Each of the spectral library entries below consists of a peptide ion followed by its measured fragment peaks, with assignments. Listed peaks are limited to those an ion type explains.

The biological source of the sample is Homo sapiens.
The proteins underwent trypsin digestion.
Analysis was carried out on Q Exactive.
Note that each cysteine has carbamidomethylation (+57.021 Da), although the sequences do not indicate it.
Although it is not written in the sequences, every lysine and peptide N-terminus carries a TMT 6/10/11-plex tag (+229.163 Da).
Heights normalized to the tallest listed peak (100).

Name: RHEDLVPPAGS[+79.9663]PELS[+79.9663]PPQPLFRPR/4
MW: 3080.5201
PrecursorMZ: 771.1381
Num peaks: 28
110.071 11 imm H
175.118 10 y1
195.112 7 internal PP
226.118 11 internal PQ
230.169 42 whole tag
266.150 6 internal PPA
272.171 9 y2
323.170 8 internal PPQ
375.689 8 b4-17^2
384.202 100 b4^2
386.270 6 b1
393.241 13 y6^2
440.744 22 b5^2
490.278 17 b6^2
505.797 9 y8^2
538.805 9 b7^2
554.323 21 y9^2
645.376 13 y11-98^2
750.367 10 b4-17
758.422 18 y13-98^2
767.396 46 b4
785.476 18 y6
880.481 28 b5
951.553 29 a6
979.548 29 b6
993.562 10 y8-17
1010.588 10 y8
1107.639 7 y9
Estimated probability: 0.99

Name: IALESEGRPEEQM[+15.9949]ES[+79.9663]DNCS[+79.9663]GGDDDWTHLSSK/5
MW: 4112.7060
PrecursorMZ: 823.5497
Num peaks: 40
110.071 38 imm H
133.043 7 imm C(cam)
159.091 19 imm W
223.155 9 y2-18^2
227.102 9 internal PE
230.170 40 whole tag
239.113 8 internal TH
251.149 8 internal HL
315.259 12 a1
343.254 18 b1
376.275 24 y1
400.744 13 y5^2
414.291 20 b2
451.267 6 y6^2
463.307 22 y2
527.375 15 b3
543.310 17 b8^2
550.339 100 y3
601.822 4 y8^2
656.359 12 b10^2
656.419 17 b4
656.860 12 b10^2 isotope
659.335 6 y9^2
663.422 62 y4
716.850 5 y10^2
720.879 37 b11^2
743.451 7 b5
745.360 7 y11^2
773.869 6 y12^2
776.398 5 b12-17^2
784.908 42 b12^2
800.480 26 y5
808.379 9 y13-98^2
808.880 9 y13-98^2 isotope
858.427 10 b13^2
872.492 9 b6
901.528 15 y6
1014.972 4 b16-98^2
1068.588 6 b8-17
1071.994 4 b17-98^2
Estimated probability: 0.99

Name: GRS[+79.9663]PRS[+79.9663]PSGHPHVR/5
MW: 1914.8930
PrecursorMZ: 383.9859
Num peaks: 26
110.071 100 imm H
112.087 7 imm R-17
158.092 3 y1-17
175.119 21 y1
206.126 26 y3^2
207.123 6 internal HP-28
209.139 6 internal HV-28
222.150 17 b2^2
235.118 20 internal HP
237.134 5 internal HV
254.160 5 internal PR
254.652 25 y4^2
256.660 23 b3-98^2
274.186 25 y2
287.191 3 b1
288.485 6 b5^3
305.648 11 b3^2
323.182 8 y5^2
394.220 5 y3-17
411.245 40 y3
466.738 3 b6-98^2
491.271 5 y4-17
508.298 42 y4
512.314 3 b3-98
702.378 3 y6
789.411 4 y7
Estimated probability: 0.95

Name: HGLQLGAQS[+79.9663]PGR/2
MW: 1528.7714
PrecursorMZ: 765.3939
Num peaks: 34
112.086 8 imm R-17
157.108 4 y1-18
158.092 9 y1-17
175.119 39 y1
215.114 5 y2-17
230.170 100 whole tag
299.171 5 internal GLQ
311.182 4 y3-18
312.166 16 y3-17
329.193 70 y3
339.234 26 a1
367.229 33 b1
398.215 10 y4-98
418.253 6 b6^2
424.250 27 b2
509.339 15 a3
526.273 7 y5-98
537.335 28 b3
597.309 6 y6-98
637.400 5 a4
654.330 16 y7-98
665.392 38 b4
716.403 80 precursor-98^2
750.482 5 a5
767.413 12 y8-98
778.475 17 b5
835.498 24 b6
878.538 13 a7
895.475 11 y9-98
906.534 19 b7
1008.557 11 y10-98
1034.593 11 b8
1065.578 48 y11-98
1103.608 12 b9-98
Estimated probability: 0.99

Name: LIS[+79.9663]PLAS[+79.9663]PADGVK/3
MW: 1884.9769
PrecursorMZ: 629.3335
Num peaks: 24
141.102 14 internal PA-28
169.097 8 internal PA
183.149 18 internal PL-28
211.144 6 internal PL
230.170 80 whole tag
284.124 8 internal PAD
315.259 31 a1
343.254 55 b1
376.276 98 y1
428.345 7 a2
456.339 23 b2
475.344 21 y2
525.360 100 b3-98
532.366 100 y3
622.413 45 b4-98
647.392 72 y4
700.421 8 y5-18
718.430 44 y5
735.497 46 b5-98
805.482 6 a5
806.535 7 b6-98
815.483 6 y6
833.473 8 b5
955.542 7 y8-98
Estimated probability: 0.99

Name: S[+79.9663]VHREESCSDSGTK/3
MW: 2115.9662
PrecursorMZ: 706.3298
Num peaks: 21
110.071 31 imm H
112.086 12 imm R-17
230.169 100 whole tag
376.274 28 y1
397.169 7 b1
398.259 17 b2-98
475.253 6 b6-98^2
477.321 18 y2
524.243 7 b6^2
534.342 33 y3
535.318 7 b3-98
621.375 75 y4
673.668 66 precursor-98^3
699.813 29 b10-98^2
736.401 21 y5
811.372 10 y12^2
823.433 18 y6
860.907 10 y13^2
983.464 7 y7
1070.497 15 y8
1398.611 7 b10-98
Estimated probability: 0.98